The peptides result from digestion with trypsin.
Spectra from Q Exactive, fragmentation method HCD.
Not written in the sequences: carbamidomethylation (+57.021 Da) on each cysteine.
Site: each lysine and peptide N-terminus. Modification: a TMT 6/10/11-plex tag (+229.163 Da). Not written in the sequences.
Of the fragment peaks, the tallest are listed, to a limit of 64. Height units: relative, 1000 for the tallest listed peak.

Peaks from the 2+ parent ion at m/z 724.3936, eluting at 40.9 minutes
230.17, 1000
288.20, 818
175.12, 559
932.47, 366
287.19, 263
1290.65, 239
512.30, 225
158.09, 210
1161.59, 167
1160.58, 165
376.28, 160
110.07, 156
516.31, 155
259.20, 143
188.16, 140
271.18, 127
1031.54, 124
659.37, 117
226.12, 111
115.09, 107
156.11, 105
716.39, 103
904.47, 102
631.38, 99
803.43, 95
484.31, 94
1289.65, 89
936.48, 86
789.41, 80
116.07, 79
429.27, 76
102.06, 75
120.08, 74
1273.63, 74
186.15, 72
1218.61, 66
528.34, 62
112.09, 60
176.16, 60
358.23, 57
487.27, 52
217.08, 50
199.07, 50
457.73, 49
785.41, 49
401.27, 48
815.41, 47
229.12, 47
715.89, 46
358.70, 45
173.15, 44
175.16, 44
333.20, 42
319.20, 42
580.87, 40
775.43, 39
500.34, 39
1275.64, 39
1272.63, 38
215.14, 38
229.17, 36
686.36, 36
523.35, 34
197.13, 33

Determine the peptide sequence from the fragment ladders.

Precursor m/z 724.3936 at 2+ works out to 1446.773 Da neutral mass.

In the y series, reading runs from the C-terminus and begins at water plus a proton (19.018):
y1 175.12: +156.10 = R
y2 288.20: +113.08 = L/I
y4 516.31: +228.11 = possibly D + L/I, or E + V, or M + P (order not shown)
y? 789.41: +273.10 = possibly C(+57.02) + L/I, or S + W (order not shown)
y? 936.48: +147.07 = F
y? 1161.59: +225.11 = possibly P + Q (order not shown)
Interval from the last y ion to the full peptide (MH+): 286.19 = G with the terminal +229.16

From a start of one proton (1.007), the b ions read from the N-terminal end:
b1 287.19: +286.18 = G with the terminal +229.16
b3 512.30: +225.11 = possibly P + Q (order not shown)
b4 659.37: +147.07 = F
b5 716.39: +57.02 = G
b6 803.43: +87.04 = S
b7 932.47: +129.04 = E
b8 1031.54: +99.07 = V
b9 1160.58: +129.04 = E
End of the b ladder to MH+ - H2O: 269.19 = possibly L/I + R (order not shown)

From these steps alone: G[225.11]FGSEVELR. Leu and Ile weigh the same, so both are written L.

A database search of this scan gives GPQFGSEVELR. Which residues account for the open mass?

PQ accounts for the 225.11 gap (calc. 225.111).
The peptide's calculated mass is 1446.767 Da.

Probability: 0.99
Assignments:
immonium E 102.06
immonium R-NH3 112.09
immonium F 120.08
y1-NH3 158.09
y1 175.12
internal SE-H2O 199.07
internal SE 217.08
internal PQ 226.12
internal EV 229.12
whole tag 230.17
a1 259.20
y2-NH3 271.18
b1 287.19
y2 288.20
a3 484.31
b3 512.30
y4 516.31
a4 631.38
b4 659.37
parent-NH3(2+) 715.89
b5 716.39
a6 775.43
b6-H2O 785.41
y7 789.41
b6 803.43
a7 904.47
b7 932.47
y8 936.48
b8 1031.54
b9 1160.58
y10 1161.59